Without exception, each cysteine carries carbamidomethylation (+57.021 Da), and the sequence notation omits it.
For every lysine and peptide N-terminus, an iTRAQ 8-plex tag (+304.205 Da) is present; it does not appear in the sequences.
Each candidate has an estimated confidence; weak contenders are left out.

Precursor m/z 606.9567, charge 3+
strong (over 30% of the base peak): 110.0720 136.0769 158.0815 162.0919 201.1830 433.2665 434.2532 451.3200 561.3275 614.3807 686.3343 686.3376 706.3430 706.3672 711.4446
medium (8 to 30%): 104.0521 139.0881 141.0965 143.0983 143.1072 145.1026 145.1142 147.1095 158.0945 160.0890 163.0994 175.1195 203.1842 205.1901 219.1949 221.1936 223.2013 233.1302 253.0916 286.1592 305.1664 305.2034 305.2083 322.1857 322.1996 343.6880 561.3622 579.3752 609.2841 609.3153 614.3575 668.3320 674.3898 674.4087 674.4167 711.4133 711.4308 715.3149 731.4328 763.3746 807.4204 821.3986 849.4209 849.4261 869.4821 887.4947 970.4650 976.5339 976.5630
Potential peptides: {"EHDYYTPTGEFR": "99%"}
Calculated mass: 1817.8527 Da
Precursor mass error: -2.5 ppm
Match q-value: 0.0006
Precursor neutral mass: 1817.848 Da
What each peak is: 110.0720 (immonium H), 136.0769 (immonium Y), 158.0945 (y1-NH3), 175.1195 (y1), 286.1592 (b2(2+)), 305.1664 (y2-NH3), 322.1857 (y2), 434.2532 (b1), 668.3320 (b3-H2O), 686.3376 (b3), 706.3430 (y6), 970.4650 (y8)

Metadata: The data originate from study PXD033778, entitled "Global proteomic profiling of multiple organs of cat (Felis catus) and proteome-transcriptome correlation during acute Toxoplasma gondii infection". The origin of the sample is Felis catus. Conditions of this sample: time: 7 days post-infection. The digesting enzyme was trypsin. The peptides were measured on TripleTOF 5600.